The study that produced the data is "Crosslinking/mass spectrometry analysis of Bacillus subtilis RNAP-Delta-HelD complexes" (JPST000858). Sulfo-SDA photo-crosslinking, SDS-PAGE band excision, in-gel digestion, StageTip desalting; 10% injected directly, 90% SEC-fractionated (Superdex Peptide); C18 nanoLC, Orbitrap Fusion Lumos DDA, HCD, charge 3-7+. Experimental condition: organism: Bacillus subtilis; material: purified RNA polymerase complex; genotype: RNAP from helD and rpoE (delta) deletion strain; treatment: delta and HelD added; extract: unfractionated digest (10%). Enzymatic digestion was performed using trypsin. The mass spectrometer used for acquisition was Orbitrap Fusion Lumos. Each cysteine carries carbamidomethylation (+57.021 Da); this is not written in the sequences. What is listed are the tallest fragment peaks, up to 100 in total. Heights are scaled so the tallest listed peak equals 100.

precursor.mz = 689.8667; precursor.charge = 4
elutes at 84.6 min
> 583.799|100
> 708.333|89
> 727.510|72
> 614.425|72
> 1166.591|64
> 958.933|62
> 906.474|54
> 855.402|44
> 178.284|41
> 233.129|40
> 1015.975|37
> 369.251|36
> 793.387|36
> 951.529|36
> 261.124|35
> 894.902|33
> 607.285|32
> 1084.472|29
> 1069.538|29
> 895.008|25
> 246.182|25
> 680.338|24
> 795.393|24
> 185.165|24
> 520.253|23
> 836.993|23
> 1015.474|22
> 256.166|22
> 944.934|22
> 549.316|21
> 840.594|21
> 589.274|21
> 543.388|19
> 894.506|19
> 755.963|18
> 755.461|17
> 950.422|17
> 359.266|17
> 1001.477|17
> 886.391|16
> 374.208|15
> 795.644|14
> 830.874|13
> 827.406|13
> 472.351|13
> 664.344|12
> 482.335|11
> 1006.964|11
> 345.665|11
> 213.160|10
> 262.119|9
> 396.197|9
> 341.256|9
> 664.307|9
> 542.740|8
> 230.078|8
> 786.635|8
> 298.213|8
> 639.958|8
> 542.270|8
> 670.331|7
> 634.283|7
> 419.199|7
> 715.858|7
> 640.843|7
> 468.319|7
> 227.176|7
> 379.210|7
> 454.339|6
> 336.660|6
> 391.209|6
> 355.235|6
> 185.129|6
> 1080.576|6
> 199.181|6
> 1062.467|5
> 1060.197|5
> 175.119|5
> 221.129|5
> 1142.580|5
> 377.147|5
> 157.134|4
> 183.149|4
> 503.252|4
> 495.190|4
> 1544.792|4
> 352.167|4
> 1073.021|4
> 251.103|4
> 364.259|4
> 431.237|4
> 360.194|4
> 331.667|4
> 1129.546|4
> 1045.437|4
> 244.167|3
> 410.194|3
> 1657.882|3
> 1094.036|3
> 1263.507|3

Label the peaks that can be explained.
246.182: y2 +VK, 359.266: y3 +I, 472.351: y4 +I, 543.388: y5 +A, 614.425: y6 +A, 727.510: y7 +L, 364.259: y7 2+, 840.594: y8 +L, 755.461: y13 2+, 836.993: y14 2+ +Y, 894.506: y15 2+ +D, 951.529: y16 2+ +N, 391.209: b3 +RFS, 520.253: b4 +E, 607.285: b5 +S, 708.333: b6 +T, 855.402: b7 +F, 1084.472: b9 +ND, 542.740: b9 2+, 830.874: b13 2+, 894.902: b14 2+ +Q, 958.933: b15 2+ +Q, 1015.474: b16 2+ +L, 341.256: y3-H2O, 454.339: y4-H2O, 589.274: b5-H2O, 345.665: b6-H2O 2+, 419.199: b7-H2O 2+, 886.391: b14-NH3 2+, 950.422: b15-NH3 2+, 1006.964: b16-NH3 2+, 680.338: a6, 827.406: a7, 157.134: internal LA-CO, 185.129: internal LA, 185.165: internal IV-CO, 199.181: internal LL-CO, 213.160: internal IV, 227.176: internal LL, 230.078: internal ND, 256.166: internal LAA, 262.119: internal FN, 298.213: internal LLA, 355.235: internal QLL, 369.251: internal LLAA, 377.147: internal FND, 542.270: internal QREQ, 755.963: y13 2+ isotope, 895.008: y15 2+ isotope, 1015.975: b16 2+ isotope

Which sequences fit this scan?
{"RFSESTFNDYQREQQLLAAIIVK": "high, 99%"}